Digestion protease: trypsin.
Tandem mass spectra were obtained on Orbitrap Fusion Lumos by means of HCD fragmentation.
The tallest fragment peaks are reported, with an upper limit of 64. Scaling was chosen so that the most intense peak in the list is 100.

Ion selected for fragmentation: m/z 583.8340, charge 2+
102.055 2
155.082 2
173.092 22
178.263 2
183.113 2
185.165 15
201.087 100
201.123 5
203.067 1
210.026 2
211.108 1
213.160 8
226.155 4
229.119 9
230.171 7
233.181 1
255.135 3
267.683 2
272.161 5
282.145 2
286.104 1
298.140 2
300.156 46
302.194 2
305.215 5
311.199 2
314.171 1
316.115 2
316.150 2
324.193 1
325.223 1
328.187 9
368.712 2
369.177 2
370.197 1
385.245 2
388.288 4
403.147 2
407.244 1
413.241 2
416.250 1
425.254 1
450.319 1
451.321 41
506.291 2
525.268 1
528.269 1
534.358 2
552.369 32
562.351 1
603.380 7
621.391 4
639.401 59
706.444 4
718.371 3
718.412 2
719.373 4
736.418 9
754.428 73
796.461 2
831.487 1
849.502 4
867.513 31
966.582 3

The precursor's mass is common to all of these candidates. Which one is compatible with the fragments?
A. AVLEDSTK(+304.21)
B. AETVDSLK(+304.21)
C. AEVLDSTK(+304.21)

AEVLDSTK(+304.21), choice C.

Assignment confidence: 0.99
Explained peaks: y1+ 451.321, y2+ 552.369, y3+ 639.401, y4+ 754.428, y5+ 867.513, y6+ 966.582, b2+ 201.087, b3+ 300.156, b4+ 413.241, b5+ 528.269, y2-H2O+ 534.358, y3-H2O+ 621.391, y4-H2O+ 736.418, y4-H2O++ 368.712, y5-H2O+ 849.502, y5-H2O++ 425.254, b3-H2O+ 282.145, a2+ 173.092, a3+ 272.161, a4+ 385.245, internal-VL-CO 185.165, internal-EV-CO 201.123, internal-DS 203.067, internal-EV-H2O 211.108, internal-VL 213.160, internal-EV 229.119, internal-LDS-H2O 298.140, internal-LDS 316.150, internal-VLD 328.187, immonium E 102.055, cleaved tag 305.215